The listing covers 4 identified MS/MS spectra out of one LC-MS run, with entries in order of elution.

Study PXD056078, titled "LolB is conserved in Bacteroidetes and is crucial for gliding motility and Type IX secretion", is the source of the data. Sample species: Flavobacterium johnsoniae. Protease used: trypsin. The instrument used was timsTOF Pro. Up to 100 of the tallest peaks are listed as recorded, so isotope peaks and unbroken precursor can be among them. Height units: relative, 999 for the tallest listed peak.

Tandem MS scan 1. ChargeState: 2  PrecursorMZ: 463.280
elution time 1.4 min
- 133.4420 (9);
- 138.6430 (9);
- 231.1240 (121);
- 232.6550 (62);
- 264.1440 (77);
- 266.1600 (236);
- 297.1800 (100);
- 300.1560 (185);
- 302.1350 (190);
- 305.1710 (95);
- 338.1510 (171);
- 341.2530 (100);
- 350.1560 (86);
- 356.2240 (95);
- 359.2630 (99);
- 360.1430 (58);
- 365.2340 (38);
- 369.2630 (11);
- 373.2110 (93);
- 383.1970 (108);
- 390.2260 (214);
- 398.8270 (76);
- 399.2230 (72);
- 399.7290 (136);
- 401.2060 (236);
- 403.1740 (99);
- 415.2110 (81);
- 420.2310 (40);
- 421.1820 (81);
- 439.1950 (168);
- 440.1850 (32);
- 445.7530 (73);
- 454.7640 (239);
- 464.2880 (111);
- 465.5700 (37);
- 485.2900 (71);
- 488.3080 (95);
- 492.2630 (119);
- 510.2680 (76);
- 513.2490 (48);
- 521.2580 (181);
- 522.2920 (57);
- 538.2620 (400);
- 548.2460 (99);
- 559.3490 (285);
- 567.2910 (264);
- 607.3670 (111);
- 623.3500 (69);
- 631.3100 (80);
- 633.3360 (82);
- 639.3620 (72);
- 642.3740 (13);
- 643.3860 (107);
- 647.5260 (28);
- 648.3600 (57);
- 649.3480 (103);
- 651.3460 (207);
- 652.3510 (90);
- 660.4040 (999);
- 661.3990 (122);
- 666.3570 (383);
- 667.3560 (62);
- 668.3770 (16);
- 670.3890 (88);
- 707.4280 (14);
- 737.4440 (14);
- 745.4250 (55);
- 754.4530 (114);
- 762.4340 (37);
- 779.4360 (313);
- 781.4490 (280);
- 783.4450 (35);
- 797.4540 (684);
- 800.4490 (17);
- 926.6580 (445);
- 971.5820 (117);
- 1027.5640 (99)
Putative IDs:
1. KHTAEVLK (prob. 99%)
Molecular formula: C41H72N12O12
Theoretical neutral mass: 924.5393 Da
Bonds covered: 7 of 7
What each peak is: {"359.2630": "y3", "488.3080": "y4", "559.3490": "y5", "660.4040": "y6", "797.4540": "y7", "399.2230": "y7(2+)", "266.1600": "b2", "567.2910": "b5", "666.3570": "b6", "779.4360": "b7", "390.2260": "b7(2+)", "341.2530": "y3-H2O", "642.3740": "y6-H2O", "420.2310": "b4-H2O", "454.7640": "precursor-NH3(2+)", "300.1560": "int. AEV", "302.1350": "int. TAE", "401.2060": "int. TAEV", "439.1950": "int. HTAE", "667.3560": "b6 M+1"}

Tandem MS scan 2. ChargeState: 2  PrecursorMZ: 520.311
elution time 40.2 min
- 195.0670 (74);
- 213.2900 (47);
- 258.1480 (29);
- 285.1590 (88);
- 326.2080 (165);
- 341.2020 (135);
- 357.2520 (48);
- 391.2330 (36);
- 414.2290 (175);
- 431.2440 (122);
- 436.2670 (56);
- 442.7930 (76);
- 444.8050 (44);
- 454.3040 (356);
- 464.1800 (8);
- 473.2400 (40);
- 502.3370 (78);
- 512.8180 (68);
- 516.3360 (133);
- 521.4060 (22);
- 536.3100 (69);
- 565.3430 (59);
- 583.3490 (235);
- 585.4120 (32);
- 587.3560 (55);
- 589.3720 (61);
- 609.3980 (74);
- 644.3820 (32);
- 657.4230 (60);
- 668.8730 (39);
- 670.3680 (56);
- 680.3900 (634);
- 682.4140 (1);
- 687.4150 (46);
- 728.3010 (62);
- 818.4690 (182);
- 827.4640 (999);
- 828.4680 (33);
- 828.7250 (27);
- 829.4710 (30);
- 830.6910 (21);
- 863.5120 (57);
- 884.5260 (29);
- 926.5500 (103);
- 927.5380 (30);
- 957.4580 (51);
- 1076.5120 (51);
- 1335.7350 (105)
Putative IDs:
1. IVFPEPPIK (prob. 99%)
Molecular formula: C52H82N10O12
Theoretical neutral mass: 1038.6114 Da
Bonds covered: 6 of 8
What each peak is: {"357.2520": "y3", "454.3040": "y4", "583.3490": "y5", "680.3900": "y6", "827.4640": "y7", "414.2290": "y7(2+)", "926.5500": "y8", "565.3430": "y5-H2O", "473.2400": "int. VFPE", "828.4680": "y7 M+1", "829.4710": "y7 M+2"}

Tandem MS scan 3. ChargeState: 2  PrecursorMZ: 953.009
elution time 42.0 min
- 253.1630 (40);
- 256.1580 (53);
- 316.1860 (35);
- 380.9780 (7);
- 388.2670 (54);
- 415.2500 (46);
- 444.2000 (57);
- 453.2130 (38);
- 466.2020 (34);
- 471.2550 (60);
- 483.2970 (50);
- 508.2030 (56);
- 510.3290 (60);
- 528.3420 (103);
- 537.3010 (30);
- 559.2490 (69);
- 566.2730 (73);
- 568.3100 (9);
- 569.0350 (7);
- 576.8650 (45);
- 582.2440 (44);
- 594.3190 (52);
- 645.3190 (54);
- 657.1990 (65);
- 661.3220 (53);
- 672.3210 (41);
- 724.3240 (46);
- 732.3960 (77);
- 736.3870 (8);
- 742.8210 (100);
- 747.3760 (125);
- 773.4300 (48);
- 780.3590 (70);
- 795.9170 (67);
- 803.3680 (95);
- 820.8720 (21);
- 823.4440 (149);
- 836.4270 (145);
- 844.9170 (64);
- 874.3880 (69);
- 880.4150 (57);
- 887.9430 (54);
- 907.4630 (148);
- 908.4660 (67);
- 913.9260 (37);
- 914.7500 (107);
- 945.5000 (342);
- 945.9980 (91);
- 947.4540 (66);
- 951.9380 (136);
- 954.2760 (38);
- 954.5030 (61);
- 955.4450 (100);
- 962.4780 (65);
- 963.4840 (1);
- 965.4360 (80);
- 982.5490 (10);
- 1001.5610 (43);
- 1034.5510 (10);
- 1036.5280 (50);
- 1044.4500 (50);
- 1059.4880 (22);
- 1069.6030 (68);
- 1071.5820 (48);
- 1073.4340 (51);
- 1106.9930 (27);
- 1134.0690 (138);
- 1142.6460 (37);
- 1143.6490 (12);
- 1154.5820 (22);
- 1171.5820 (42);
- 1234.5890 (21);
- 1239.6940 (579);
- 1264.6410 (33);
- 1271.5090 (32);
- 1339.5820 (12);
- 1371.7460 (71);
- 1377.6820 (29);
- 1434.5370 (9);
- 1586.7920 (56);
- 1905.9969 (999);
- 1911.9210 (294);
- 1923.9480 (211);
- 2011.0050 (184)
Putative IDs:
1. TTLVLDQNLANQGSFGVK (prob. 90%)
Molecular formula: C83H137N23O28
Theoretical neutral mass: 1904.0003 Da
Bonds covered: 7 of 17
What each peak is: {"537.3010": "y5", "594.3190": "y6", "836.4270": "y8", "907.4630": "y9", "1377.6820": "y13", "316.1860": "b3", "415.2500": "b4", "528.3420": "b5", "1069.6030": "b10", "510.3290": "b5-H2O", "908.4660": "y9 M+1"}

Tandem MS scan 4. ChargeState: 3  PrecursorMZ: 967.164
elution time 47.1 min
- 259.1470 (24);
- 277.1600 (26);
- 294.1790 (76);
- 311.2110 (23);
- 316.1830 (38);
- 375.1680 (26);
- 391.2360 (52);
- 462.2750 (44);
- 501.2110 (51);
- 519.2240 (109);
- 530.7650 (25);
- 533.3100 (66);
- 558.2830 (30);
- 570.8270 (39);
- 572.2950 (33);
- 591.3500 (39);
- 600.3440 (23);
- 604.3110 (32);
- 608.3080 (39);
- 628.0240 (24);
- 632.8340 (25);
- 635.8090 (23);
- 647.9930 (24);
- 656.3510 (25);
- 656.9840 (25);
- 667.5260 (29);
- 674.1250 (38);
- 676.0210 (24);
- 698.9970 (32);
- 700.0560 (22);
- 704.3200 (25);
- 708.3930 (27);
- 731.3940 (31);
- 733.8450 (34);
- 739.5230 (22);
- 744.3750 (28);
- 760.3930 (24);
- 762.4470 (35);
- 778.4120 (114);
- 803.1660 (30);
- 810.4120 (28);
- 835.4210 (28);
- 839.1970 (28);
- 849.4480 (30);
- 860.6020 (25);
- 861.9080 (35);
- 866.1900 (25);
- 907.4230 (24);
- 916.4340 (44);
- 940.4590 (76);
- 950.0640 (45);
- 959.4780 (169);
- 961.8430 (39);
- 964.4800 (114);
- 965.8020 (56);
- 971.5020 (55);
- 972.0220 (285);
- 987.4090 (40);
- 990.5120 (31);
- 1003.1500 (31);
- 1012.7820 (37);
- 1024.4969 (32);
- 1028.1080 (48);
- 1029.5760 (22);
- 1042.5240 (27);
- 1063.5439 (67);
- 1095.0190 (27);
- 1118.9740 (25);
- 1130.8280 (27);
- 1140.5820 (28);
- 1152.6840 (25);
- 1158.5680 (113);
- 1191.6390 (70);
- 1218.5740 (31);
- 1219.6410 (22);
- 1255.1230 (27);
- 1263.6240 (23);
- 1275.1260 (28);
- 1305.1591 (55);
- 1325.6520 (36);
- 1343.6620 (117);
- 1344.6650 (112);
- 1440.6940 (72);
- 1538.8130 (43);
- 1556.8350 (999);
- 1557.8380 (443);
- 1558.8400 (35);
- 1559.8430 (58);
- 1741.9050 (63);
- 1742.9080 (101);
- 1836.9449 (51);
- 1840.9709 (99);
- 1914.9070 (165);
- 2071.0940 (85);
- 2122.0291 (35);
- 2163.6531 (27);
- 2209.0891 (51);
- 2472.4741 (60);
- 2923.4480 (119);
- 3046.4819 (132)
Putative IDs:
1. LGC[+57.0215]STPQTITVGQPPVLSVDASSAAAPFK (prob. 99%)
Molecular formula: C127H207N33O42S
Theoretical neutral mass: 2898.4797 Da
Bonds covered: 15 of 28
What each peak is: {"294.1790": "y2", "391.2360": "y3", "462.2750": "y4", "533.3100": "y5", "778.4120": "y8", "849.4480": "y9", "964.4800": "y10", "1063.5439": "y11", "1556.8350": "y16", "1741.9050": "y18", "1840.9709": "y19", "971.5020": "y20(2+)", "519.2240": "b5", "1158.5680": "b11", "1343.6620": "b13", "1440.6940": "b14", "1836.9449": "b18", "2209.0891": "b22", "277.1600": "y2-NH3", "760.3930": "y8-H2O", "1538.8130": "y16-H2O", "501.2110": "b5-H2O", "940.4590": "b9-H2O", "1140.5820": "b11-H2O", "1325.6520": "b13-H2O", "1344.6650": "b13 M+1", "1557.8380": "y16 M+1", "1558.8400": "y16 M+2", "1559.8430": "y16 M+3", "1742.9080": "y18 M+1"}